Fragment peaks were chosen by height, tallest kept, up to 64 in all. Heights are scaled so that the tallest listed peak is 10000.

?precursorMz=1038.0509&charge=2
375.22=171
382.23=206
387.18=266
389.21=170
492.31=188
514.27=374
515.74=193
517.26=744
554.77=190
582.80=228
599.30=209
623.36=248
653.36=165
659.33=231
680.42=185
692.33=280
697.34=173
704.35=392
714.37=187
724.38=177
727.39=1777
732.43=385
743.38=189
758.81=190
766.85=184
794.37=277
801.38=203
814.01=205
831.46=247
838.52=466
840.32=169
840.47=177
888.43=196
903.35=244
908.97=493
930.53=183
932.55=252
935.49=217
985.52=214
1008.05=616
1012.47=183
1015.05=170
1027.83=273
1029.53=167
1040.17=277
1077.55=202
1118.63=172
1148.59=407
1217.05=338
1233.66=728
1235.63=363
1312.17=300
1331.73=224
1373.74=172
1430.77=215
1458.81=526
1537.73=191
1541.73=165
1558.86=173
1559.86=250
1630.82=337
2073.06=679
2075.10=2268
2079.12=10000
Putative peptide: LEQFVSILM[Oxidation]ASIPLPDKAS (prob. 99%)
Mods: oxidation on M9; Formula: C94H155N21O29S; Mass error: -7.1 ppm; Intensity explained: 26%; Backbone bonds with an ion: 9 of 18; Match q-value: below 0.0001; Source protein: Purine nucleoside phosphorylase (PNP, P00491); Protein's organism: Homo sapiens
Peak annotations: 517.26 = y_5, 704.35 = b_6, 727.39 = y_7, 840.47 = y_8, 930.53 = b_8, 985.52 = b_18^2+, 1029.53 = prec-NH3^2+, 1077.55 = b_9, 1148.59 = b_10, 1235.63 = b_11, 1458.81 = y_14, 1558.86 = b_14, 1559.86 = b_14 M+1, 2075.10 = prec

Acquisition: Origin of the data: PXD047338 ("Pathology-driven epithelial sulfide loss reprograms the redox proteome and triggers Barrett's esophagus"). Material from Homo sapiens was analysed. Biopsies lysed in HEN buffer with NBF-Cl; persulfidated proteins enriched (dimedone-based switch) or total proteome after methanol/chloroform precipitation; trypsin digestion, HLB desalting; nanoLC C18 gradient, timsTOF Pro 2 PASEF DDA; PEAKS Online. Conditions of this sample: material: esophageal biopsy. Proteins were subjected to digestion with trypsin. MS/MS acquired on timsTOF Pro 2.